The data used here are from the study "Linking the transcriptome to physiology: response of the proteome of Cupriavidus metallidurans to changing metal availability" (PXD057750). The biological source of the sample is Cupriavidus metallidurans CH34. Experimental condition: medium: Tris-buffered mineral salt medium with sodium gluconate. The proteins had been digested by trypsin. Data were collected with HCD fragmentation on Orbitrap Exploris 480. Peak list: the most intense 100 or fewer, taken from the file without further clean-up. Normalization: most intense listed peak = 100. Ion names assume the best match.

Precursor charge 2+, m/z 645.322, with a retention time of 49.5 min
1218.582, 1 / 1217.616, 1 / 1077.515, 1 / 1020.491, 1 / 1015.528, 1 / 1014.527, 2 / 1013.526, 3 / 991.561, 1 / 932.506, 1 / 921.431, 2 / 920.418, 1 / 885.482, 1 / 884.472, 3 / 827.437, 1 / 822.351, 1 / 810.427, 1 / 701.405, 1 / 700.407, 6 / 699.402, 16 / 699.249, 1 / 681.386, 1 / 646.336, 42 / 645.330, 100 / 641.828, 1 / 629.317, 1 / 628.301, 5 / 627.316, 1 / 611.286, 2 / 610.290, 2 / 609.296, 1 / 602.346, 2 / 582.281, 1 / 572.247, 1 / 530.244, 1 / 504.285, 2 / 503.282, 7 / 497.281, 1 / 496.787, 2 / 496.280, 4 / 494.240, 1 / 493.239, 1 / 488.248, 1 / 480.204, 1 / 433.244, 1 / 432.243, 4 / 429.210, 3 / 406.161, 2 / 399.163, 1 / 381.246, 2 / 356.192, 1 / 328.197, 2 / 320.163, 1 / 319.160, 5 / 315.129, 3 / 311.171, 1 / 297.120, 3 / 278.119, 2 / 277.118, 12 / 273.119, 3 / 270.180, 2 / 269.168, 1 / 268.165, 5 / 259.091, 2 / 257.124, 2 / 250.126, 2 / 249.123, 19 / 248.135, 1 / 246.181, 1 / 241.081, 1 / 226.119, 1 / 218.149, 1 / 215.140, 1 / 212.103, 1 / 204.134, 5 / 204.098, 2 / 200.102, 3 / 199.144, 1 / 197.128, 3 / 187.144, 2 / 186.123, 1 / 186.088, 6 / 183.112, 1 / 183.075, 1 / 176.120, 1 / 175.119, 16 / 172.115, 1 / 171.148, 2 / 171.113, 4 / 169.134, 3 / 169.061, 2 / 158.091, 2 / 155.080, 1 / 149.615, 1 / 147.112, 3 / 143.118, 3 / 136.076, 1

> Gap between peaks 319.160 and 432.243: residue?
Gap: 113.083 | Match: leucine or isoleucine (L/I) | Residue mass: 113.084

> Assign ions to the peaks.
y1 147.112 | y2 204.134 | y3 319.160 | y4 432.243 | y5 503.282 | y6 602.346 | y7 699.402 | y9 884.472 | y10 1013.526 | b2 277.118 | b3 406.161 | y2-H2O 186.123 | y8-NH3 810.427 | a2 249.123 | internal PVA 268.165 | internal EGQ-H2O 297.120 | internal EGQ 315.129 | internal PVAL 381.246 | a2 isotope 250.126 | internal PVA isotope 269.168 | b2 isotope 278.119 | y3 isotope 320.163 | y4 isotope 433.244 | y5 isotope 504.285 | y7 isotope 700.407 | y7 2nd isotope 701.405 | y9 isotope 885.482 | y10 isotope 1014.527 | y10 2nd isotope 1015.528

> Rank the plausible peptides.
1. FEEGQPVALN[+0.9840]GK (99%)